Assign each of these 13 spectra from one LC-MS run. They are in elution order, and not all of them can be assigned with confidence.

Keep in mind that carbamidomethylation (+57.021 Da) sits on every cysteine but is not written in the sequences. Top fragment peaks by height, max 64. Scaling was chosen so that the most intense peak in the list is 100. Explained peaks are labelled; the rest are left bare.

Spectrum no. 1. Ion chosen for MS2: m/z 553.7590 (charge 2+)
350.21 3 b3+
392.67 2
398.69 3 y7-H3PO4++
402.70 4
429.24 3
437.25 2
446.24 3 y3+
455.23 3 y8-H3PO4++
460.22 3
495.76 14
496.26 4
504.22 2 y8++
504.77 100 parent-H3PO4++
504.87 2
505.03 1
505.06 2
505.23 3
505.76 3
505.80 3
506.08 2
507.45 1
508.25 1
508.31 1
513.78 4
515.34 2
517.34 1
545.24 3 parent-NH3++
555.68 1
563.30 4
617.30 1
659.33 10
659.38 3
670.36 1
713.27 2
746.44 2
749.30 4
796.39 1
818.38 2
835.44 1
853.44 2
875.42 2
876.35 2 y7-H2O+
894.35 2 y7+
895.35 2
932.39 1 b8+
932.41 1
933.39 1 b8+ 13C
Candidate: VLHSGS[Phospho]RDR 85% or VLHS[Phospho]GSRDR 15%
Explained intensity: 55%
Order not fixed by the main ion series: S4-S6, R7-D8

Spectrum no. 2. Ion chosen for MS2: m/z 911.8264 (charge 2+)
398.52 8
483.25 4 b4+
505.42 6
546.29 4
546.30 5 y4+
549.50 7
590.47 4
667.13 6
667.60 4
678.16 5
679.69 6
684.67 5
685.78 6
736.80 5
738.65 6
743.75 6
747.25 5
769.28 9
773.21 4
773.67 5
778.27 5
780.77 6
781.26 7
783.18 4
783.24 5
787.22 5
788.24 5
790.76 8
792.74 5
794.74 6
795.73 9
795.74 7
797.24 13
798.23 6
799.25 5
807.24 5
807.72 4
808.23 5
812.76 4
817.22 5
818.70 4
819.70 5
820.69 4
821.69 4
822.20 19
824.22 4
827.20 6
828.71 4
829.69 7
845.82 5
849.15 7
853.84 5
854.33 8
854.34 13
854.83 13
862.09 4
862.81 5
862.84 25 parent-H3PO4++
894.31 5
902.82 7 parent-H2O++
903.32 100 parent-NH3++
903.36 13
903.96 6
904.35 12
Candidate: QKPES[Phospho]DDDS[Phospho]DRENK 60% or none of these 40%

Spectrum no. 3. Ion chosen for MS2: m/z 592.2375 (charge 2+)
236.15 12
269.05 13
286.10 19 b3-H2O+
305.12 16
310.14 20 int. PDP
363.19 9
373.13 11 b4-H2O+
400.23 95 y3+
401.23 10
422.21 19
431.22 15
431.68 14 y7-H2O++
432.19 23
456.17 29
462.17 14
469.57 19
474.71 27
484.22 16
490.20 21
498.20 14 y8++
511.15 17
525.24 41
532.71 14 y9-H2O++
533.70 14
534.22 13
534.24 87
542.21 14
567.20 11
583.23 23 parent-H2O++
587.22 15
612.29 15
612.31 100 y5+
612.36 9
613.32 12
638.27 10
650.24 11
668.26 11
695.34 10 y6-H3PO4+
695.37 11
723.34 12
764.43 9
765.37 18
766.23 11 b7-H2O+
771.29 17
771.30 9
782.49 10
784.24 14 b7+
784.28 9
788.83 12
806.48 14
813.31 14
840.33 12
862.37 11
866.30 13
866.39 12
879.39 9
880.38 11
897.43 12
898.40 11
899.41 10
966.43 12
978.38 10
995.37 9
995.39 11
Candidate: TSDST[Phospho]PDPQR 55% or TSDS[Phospho]TPDPQR 20% or TS[Phospho]DSTPDPQR 10% or none of these 15%

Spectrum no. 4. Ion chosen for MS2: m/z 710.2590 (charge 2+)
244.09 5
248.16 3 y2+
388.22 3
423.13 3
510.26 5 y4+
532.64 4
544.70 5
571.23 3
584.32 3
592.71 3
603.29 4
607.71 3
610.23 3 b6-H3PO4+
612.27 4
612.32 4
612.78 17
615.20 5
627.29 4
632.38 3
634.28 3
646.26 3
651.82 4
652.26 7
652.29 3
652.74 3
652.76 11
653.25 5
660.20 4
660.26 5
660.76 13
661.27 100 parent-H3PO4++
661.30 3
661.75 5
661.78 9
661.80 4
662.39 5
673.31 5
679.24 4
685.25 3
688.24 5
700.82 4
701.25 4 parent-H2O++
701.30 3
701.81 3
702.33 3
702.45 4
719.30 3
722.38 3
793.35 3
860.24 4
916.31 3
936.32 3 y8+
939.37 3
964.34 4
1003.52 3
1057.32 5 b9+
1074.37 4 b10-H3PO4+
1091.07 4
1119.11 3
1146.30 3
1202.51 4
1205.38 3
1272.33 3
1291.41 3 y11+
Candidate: KS[Phospho]STS[Phospho]GSDFDTK 25% or KS[Phospho]STSGS[Phospho]DFDTK 15% or KSS[Phospho]TS[Phospho]GSDFDTK 15% or KSS[Phospho]TSGS[Phospho]DFDTK 10% or none of these 35%

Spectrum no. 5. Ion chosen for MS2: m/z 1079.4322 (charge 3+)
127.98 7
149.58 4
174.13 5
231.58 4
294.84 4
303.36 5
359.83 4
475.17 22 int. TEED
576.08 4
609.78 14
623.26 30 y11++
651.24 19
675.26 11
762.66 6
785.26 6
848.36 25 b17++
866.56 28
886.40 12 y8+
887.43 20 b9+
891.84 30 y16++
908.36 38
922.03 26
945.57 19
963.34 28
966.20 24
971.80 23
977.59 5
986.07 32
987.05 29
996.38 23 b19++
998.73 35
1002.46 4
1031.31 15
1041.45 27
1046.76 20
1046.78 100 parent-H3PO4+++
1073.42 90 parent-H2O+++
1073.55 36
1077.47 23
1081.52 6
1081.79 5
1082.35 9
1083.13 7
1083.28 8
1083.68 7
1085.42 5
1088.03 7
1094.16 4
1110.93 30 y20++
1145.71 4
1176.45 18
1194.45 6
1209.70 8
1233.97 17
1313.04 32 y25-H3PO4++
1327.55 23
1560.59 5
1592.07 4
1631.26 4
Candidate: ELVGDTGSQEGDHEPSGS[Phospho]ETEEDTSSSPHR 30% or ELVGDTGSQEGDHEPS[Phospho]GSETEEDTSSSPHR 25% or ELVGDTGSQEGDHEPSGSET[Phospho]EEDTSSSPHR 5% or none of these 40%

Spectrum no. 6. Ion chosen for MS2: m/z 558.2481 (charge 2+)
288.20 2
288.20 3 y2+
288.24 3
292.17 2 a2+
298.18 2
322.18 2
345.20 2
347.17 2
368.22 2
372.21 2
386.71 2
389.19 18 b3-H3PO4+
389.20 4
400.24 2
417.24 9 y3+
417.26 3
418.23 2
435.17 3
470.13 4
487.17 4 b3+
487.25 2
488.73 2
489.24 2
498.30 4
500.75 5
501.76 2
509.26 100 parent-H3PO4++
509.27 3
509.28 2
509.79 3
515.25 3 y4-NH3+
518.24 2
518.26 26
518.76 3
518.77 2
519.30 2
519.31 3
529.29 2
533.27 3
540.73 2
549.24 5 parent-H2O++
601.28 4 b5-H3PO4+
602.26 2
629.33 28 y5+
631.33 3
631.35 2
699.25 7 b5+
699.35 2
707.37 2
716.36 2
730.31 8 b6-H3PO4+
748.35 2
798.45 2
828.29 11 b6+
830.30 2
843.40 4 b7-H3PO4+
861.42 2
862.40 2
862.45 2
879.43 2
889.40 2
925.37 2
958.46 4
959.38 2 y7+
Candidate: RYS[Phospho]PDELR 99%
Explained intensity: 60%
Order not fixed by the main ion series: Y2-S3, P4-D5, L7-R8

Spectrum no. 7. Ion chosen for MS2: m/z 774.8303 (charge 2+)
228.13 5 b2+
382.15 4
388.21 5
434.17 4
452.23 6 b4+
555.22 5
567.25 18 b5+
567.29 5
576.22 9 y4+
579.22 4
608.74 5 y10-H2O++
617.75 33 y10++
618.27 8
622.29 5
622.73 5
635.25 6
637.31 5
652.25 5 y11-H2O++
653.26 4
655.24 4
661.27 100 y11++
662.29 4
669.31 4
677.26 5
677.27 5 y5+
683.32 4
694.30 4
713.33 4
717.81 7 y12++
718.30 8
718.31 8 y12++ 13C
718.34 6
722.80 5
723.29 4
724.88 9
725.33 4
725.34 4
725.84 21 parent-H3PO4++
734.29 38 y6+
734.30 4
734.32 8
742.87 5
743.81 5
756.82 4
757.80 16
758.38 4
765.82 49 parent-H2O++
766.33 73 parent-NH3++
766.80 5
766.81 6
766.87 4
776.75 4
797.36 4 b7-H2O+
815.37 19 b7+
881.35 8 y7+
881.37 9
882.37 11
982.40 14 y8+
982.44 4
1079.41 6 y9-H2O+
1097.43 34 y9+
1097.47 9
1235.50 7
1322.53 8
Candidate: NISHDTFGTTY[Phospho]GR 99%
Explained intensity: 66%
Order not fixed by the main ion series: T10-R13

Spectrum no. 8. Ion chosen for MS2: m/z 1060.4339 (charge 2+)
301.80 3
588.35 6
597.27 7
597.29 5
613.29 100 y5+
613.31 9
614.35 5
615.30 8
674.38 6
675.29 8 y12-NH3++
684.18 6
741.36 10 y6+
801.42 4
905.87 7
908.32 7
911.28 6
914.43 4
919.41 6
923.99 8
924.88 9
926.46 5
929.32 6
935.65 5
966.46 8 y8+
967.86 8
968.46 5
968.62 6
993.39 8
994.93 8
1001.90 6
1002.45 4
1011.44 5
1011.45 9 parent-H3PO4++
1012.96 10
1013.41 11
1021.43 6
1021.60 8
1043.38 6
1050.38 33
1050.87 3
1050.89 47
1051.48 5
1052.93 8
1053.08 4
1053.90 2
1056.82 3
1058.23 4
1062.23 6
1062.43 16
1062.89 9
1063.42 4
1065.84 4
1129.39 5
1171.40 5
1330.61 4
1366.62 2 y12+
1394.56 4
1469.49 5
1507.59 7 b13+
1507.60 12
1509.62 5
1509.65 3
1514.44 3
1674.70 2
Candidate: CLPTS[Phospho]DSSPEPQQPPEDR 20% or CLPTSDSS[Phospho]PEPQQPPEDR 20% or CLPTSDS[Phospho]SPEPQQPPEDR 10% or CLPT[Phospho]SDSSPEPQQPPEDR 10% or none of these 40%

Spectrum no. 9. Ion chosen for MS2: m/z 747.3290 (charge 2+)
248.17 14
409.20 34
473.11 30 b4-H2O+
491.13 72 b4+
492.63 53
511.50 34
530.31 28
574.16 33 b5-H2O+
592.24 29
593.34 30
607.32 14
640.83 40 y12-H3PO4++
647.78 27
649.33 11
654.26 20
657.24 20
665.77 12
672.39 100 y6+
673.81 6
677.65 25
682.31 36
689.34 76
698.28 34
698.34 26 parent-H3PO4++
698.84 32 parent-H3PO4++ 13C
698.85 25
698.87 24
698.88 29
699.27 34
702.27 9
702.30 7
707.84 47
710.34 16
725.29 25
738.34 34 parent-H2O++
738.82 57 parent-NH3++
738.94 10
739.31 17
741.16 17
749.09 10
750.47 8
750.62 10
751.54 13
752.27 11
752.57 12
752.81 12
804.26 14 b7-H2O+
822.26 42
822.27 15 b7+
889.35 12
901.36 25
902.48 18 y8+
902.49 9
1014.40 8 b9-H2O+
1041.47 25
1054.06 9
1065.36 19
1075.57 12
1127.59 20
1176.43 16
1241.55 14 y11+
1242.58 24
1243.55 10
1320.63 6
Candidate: DHS[Phospho]ATTEPLDVTK 85% or DHSAT[Phospho]TEPLDVTK 5%
Explained intensity: 32%
Order not fixed by the main ion series: D1-H2, S3-A4, T6-E7, P8-K13

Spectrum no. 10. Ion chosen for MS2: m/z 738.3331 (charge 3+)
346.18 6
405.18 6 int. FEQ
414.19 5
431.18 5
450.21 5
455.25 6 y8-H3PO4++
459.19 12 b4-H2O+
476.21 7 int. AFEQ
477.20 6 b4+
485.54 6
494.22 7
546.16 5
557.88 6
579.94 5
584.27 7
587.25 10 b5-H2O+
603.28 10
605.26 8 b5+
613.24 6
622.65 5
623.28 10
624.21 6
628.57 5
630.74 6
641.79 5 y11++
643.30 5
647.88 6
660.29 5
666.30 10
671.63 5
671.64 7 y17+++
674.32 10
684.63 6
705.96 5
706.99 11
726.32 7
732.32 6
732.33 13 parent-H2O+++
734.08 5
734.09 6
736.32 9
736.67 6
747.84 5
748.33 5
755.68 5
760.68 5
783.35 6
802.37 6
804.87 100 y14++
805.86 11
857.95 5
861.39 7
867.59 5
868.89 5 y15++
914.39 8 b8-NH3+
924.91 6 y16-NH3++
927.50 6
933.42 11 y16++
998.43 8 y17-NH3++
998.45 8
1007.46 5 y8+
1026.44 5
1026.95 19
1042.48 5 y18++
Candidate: EAFEQPQTSSTPPRDLDS[Phospho]K 65% or EAFEQPQTSST[Phospho]PPRDLDSK 10% or EAFEQPQTSS[Phospho]TPPRDLDSK 5% or none of these 20%

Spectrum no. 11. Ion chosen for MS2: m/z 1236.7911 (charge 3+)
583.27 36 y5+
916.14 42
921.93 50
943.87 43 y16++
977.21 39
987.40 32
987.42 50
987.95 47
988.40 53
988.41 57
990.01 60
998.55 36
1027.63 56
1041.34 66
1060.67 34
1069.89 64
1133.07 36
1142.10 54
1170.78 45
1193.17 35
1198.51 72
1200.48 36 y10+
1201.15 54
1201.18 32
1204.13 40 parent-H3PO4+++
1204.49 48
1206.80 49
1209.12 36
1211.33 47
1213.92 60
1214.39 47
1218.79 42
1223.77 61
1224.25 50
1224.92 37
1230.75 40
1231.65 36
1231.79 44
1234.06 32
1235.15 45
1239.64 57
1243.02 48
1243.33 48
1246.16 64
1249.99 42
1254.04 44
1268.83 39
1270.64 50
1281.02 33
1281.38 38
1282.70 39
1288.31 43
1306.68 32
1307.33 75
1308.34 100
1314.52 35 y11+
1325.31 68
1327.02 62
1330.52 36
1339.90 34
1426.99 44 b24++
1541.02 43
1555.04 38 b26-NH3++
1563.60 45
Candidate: IANS[Phospho]NNMNKS[Phospho]ESDQEDNDDINDNDWSYGSEK 20% or IANS[Phospho]NNMNKSES[Phospho]DQEDNDDINDNDWSYGSEK 20% or IANSNNMNKS[Phospho]ES[Phospho]DQEDNDDINDNDWSYGSEK 15% or none of these 45%

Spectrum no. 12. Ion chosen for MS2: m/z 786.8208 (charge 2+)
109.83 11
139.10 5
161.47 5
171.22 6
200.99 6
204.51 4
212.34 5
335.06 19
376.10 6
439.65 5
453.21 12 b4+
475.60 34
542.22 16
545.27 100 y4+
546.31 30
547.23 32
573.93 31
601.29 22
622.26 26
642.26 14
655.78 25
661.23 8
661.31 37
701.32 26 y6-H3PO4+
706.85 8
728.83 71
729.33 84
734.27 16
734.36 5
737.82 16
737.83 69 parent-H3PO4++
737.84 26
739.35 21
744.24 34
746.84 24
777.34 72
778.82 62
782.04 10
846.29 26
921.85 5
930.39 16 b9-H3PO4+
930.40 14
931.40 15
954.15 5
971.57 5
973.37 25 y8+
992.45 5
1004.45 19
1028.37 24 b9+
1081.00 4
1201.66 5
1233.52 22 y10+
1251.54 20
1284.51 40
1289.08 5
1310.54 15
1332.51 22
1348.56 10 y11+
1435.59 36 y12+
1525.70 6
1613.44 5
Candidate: HSDLFSSSS[Phospho]PWDK 70% or HSDLFSSS[Phospho]SPWDK 20% or HSDLFS[Phospho]SSSPWDK 5%

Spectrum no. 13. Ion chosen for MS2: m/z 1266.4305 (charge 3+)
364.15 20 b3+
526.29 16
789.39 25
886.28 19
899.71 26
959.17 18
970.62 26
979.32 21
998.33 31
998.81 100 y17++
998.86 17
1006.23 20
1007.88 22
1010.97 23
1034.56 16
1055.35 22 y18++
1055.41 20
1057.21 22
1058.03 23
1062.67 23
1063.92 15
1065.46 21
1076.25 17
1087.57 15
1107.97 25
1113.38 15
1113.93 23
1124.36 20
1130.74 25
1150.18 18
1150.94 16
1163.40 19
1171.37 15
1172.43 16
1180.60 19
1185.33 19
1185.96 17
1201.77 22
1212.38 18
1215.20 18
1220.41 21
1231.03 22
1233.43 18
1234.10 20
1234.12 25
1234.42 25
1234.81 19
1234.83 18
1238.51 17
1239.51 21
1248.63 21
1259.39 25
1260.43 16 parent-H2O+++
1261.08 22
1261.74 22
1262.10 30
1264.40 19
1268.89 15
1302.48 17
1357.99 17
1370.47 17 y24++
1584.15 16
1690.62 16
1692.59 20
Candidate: FSEMMNNM[Oxidation]GGDEDVDLPEVDGADDDS[Phospho]QDS[Phospho]DDEK 25% or FSEMM[Oxidation]NNMGGDEDVDLPEVDGADDDS[Phospho]QDS[Phospho]DDEK 20% or FSEM[Oxidation]MNNMGGDEDVDLPEVDGADDDS[Phospho]QDS[Phospho]DDEK 15% or none of these 40%

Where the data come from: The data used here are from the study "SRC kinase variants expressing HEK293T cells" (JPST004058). In terms of species, the sample is from Homo sapiens. HEK293T cells expressing GFP-fused SRC kinase domain variants were compared with GFP-only control cells. Phosphopeptides were enriched and analysed by phosphoproteomics to study the effects of the variants. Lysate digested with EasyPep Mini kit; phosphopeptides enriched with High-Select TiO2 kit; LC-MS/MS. Recorded for this sample: strain: HEK293T; material: cell lysate; extract: TiO2 phosphopeptide enrichment. Protease: trypsin.